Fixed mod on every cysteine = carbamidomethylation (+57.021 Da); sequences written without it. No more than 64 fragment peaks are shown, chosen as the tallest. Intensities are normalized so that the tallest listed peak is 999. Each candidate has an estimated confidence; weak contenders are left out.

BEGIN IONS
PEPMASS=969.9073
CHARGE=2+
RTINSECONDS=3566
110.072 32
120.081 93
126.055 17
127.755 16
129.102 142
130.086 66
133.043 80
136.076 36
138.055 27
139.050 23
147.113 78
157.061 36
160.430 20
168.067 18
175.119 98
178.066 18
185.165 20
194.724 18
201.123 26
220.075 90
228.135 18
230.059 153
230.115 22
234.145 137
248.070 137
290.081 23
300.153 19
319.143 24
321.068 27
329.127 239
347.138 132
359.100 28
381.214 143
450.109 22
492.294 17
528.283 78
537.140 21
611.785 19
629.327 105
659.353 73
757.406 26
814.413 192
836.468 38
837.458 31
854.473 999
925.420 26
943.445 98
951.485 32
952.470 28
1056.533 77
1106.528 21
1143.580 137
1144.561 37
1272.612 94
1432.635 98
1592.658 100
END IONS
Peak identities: y1 +K (147.11), y2 +S (234.15), y3 +F (381.21), y4 +F (528.28), y5 +T (629.33), y7 +GQ (814.41), y8 +E (943.45), y9 +L (1056.53), y10 +S (1143.58), y11 +E (1272.61), y12 +C (1432.64), y13 +C (1592.66), b2 +CS (248.07), b3 +V (347.14), y1-H2O (129.10), y1-NH3 (130.09), b2-H2O (230.06), b3-H2O (329.13), a1 (133.04), a2 (220.08), a3 (319.14), int(SL) (201.12), int(QT) (230.12), int(CE) (290.08), int(LEG) (300.15), int(CC) (321.07), int(CCE) (450.11), int(CCES) (537.14), immonium F (120.08)
Call: CSVCCESLEGQTFFSK
Match probability: 99%
PTMs: only the fixed ones
Chemical formula: C80H123N21O29S3
Theoretical neutral mass: 1937.7958 Da
Explained intensity: 60%
Backbone bonds with an ion: 13 of 15
Species: Homo sapiens

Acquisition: The sample material stems from Homo sapiens. Which fragmentation method? HCD.